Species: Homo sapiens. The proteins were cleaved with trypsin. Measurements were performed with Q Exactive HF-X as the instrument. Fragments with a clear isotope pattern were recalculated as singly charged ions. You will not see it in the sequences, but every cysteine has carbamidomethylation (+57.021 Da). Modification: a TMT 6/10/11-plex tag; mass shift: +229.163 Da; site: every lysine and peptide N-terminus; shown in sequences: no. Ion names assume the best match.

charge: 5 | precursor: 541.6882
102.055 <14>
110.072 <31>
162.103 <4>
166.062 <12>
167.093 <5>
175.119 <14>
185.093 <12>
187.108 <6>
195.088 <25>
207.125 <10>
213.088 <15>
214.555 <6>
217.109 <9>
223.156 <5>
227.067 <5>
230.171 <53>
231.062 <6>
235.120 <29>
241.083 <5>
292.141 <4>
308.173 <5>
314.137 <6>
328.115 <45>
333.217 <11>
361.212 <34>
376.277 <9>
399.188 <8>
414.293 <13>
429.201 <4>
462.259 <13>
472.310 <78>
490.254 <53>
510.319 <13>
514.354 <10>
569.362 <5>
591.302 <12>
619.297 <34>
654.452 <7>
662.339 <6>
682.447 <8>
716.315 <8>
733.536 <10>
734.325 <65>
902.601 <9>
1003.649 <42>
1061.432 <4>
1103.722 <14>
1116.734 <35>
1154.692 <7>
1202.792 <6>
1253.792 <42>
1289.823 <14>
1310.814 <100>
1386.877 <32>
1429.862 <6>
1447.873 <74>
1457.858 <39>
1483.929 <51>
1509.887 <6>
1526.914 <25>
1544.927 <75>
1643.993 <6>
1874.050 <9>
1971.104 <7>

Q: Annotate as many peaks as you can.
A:
- 102.055: Imm-E
- 110.072: Imm-H
- 167.093: internal-HG-CO
- 175.119: y1+
- 185.093: internal-DP-CO
- 195.088: internal-HG
- 207.125: internal-PH-CO
- 213.088: internal-DP
- 230.171: cleaved tag
- 231.062: internal-DD
- 235.120: internal-PH
- 292.141: internal-PHG
- 308.173: internal-GHI
- 328.115: internal-DPD
- 333.217: a1+
- 361.212: b1+
- 429.201: internal-PHGH
- 462.259: a2+
- 490.254: b2+
- 591.302: a3+
- 619.297: b3+
- 716.315: b4-H2O+
- 734.325: b4+
- 902.601: y6+
- 1003.649: y7+
- 1061.432: b7+
- 1116.734: y8+
- 1253.792: y9+
- 1310.814: y10+
- 1429.862: y11-H2O+
- 1447.873: y11+
- 1526.914: y12-H2O+
- 1544.927: y12+
- 1643.993: y13+
- 1874.050: y15+
- 1971.104: y16+

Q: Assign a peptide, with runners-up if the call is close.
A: MEEDPDDVPHGHITSLAVKR (confidence 0.99)

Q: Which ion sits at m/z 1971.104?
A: m/z 1971.104 corresponds to y16+, i.e. the last 16 residues (PDDVPHGHITSLAVKR), charge 1+.

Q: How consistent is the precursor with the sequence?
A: Against the calculated m/z of 541.6884, the error is -0.4 ppm.

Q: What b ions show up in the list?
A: b1, b2, b3, b4 and b7.

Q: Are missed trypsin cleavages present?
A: 1 missed: after K19.